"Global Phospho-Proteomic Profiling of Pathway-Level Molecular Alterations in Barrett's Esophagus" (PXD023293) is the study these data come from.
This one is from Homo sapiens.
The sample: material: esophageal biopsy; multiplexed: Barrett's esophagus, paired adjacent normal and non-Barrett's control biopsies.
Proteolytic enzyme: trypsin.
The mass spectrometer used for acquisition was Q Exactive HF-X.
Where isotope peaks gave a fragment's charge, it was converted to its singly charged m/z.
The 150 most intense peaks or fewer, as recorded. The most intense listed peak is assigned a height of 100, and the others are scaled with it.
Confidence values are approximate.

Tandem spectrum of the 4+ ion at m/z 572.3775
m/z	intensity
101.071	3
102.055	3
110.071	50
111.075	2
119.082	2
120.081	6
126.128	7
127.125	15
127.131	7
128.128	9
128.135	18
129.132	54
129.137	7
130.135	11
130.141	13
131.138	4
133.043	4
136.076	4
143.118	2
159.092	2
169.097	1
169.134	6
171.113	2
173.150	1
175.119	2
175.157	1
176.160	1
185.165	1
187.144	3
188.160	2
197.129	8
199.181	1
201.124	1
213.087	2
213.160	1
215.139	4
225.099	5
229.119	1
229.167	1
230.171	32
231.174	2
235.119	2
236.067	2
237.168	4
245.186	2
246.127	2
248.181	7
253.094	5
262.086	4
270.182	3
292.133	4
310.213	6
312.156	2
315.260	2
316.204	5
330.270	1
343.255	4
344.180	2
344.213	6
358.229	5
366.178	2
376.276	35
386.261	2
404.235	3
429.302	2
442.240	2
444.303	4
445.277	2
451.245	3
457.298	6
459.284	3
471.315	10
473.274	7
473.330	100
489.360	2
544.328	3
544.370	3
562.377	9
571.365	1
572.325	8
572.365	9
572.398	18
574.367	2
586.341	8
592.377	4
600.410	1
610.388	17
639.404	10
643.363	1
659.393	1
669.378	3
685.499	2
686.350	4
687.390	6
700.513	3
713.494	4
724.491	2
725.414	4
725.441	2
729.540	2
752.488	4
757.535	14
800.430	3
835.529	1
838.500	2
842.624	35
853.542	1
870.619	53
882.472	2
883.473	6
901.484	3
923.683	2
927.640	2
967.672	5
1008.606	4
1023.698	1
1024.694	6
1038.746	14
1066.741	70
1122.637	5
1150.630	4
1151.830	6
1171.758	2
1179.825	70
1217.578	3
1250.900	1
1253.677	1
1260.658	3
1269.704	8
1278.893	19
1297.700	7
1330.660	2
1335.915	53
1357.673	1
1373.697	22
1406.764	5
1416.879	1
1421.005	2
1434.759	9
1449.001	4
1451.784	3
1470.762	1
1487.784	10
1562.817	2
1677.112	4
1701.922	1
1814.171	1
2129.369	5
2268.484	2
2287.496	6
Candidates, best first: {"[TMT6plex]-LK[TMT6plex]GIPVLVGLLDHPK[TMT6plex]": 0.99}
Modified residues: a TMT 6/10/11-plex tag on the N-terminus, a TMT 6/10/11-plex tag on K2 and a TMT 6/10/11-plex tag on K15
Chemical formula: C100[13C]12H191N22[15N]3O24
Calculated mass: 2285.4807 Da
Mass error: +0.1 ppm
Cleavages seen: 14 of 14
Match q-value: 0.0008
Protein match: Catenin delta-1 (CTNND1, O60716)
Protein positions: 407-421
Fragment matches: y2 473.330, b7 1179.825, b6 1066.741, reporter 129.132, b9 1335.915, b4 870.619, H immonium 110.071, a4 842.624, y1 376.276, tag ion 230.171, b8 1278.893, reporter 128.135, y3 610.388, reporter 127.125, a6 1038.746, b3 757.535, reporter 130.141, reporter 130.135, reporter 128.128, int(PV) 197.129, reporter 129.137, reporter 126.128, reporter 127.131, a7 1151.830, int(IPV) 310.213, int(PV-CO) 169.134, int(DH) 253.094, b5 967.672, int(DH-CO) 225.099, y2++ 237.168, b12 1677.112, y7 1008.606, b10 1449.001, reporter 131.138, b1 343.255, y3-H2O 592.377, y4 725.414, int(LVG) 270.182, b2 700.513, y5 838.500, int(GI-CO) 143.118, tag ion isotope 231.174, H immonium isotope 111.075, a1 315.260, a10 1421.005, int(GI) 171.113, a3 729.540, int(LDH) 366.178, int(HP) 235.119, int(LD-CO) 201.124, int(VL) 213.160, y11 1416.879, a8 1250.900, int(LD) 229.119, int(VL-CO) 185.165, b13 1814.171